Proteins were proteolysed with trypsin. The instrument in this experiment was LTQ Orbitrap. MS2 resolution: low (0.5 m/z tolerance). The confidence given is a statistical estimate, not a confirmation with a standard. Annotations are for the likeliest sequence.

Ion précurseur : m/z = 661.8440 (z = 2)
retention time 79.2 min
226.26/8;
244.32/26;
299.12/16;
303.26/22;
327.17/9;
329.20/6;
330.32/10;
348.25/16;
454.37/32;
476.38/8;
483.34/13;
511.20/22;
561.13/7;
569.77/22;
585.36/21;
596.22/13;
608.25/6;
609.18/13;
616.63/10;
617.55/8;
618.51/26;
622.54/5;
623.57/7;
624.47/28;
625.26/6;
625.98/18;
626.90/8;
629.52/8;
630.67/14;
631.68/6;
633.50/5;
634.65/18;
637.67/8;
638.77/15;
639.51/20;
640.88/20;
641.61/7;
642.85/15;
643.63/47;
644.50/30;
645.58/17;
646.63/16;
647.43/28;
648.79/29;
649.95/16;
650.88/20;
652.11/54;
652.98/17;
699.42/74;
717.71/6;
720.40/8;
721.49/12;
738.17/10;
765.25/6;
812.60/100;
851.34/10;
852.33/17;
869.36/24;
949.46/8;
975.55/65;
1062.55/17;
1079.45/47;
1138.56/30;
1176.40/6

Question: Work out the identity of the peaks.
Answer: 244.32 = y2, 454.37 = y4, 585.36 = y5, 699.42 = y6, 812.60 = y7, 975.55 = y8, 1138.56 = y9, 569.77 = y9 2+, 618.51 = y10 2+, 348.25 = b3, 511.20 = b4, 869.36 = b7, 1079.45 = b9, 226.26 = y2-H2O, 720.40 = b6-H2O, 851.34 = b7-H2O, 852.33 = b7-NH3, 949.46 = b8-NH3, 1062.55 = b9-NH3, 483.34 = a4

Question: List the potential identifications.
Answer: SPYYINMPIPK
Assignment confidence: near certain, 99%

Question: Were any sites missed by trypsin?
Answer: It has none.

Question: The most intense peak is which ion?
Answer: That peak, m/z 812.60, is y7: the last 7 residues (INMPIPK), charge 1+.

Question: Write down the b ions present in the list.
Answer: b3, b4, b7 and b9.